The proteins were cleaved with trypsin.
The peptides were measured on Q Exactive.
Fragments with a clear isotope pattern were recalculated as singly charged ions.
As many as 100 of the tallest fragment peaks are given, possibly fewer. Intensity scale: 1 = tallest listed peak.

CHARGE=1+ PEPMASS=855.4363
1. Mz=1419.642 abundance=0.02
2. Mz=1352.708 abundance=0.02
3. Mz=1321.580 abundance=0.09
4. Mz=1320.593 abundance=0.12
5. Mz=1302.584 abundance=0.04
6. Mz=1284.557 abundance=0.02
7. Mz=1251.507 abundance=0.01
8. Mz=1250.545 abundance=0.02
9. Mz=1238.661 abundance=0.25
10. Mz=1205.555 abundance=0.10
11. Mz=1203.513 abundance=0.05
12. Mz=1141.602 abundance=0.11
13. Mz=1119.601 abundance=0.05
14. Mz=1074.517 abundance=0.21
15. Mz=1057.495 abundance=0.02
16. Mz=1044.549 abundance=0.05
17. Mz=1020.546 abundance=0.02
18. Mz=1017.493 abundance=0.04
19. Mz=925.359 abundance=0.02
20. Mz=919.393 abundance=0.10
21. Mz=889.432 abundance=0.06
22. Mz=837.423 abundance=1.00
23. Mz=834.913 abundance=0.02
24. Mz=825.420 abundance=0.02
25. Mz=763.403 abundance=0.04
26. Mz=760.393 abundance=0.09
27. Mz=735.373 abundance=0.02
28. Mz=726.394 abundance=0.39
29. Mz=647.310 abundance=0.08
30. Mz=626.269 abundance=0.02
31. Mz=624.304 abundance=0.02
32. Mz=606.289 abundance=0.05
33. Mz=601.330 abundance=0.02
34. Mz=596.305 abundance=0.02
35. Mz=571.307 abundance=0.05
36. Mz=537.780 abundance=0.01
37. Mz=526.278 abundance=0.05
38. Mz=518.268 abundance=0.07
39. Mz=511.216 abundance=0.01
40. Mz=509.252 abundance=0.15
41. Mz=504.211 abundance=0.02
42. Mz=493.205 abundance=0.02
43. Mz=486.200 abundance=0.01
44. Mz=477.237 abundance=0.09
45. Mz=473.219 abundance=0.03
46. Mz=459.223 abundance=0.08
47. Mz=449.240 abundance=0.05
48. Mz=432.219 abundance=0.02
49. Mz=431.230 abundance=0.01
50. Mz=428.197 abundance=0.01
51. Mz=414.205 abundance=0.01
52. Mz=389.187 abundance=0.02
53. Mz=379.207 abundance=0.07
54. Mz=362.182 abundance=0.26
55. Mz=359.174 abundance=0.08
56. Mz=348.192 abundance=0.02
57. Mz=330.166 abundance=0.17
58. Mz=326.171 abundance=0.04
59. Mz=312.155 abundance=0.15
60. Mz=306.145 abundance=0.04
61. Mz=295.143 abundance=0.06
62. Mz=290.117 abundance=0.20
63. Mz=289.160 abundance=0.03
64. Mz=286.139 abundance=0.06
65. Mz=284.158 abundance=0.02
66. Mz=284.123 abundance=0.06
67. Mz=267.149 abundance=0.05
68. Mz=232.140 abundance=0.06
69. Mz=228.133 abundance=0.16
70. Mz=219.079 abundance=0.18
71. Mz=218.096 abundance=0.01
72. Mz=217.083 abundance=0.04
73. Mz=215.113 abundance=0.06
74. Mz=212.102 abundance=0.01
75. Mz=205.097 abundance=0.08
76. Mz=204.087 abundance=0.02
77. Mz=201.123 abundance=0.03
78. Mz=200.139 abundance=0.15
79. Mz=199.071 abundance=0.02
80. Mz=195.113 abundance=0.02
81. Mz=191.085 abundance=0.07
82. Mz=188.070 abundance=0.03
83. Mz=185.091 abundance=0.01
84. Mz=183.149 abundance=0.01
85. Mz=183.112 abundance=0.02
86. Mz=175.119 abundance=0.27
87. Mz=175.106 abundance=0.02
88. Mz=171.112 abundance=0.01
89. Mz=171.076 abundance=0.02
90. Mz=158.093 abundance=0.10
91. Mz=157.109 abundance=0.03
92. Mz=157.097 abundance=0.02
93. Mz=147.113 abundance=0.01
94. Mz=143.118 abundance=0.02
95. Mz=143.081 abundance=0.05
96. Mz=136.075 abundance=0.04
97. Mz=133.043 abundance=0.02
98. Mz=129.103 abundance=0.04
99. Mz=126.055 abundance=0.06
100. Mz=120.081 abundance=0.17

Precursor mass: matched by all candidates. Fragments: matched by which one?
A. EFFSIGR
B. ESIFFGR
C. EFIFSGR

Answer B: ESIFFGR.

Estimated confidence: very strong
Annotated peaks: [(175.12, "y1"), (232.14, "y2"), (379.21, "y3"), (526.28, "y4"), (726.39, "y6"), (217.08, "b2"), (330.17, "b3"), (477.24, "b4"), (624.30, "b5"), (157.11, "y1-H2O"), (509.25, "y4-NH3"), (459.22, "b4-H2O"), (606.29, "b5-H2O"), (449.24, "a4"), (596.31, "a5"), (837.42, "parent-H2O"), (348.19, "SIF internal"), (120.08, "Imm-F")]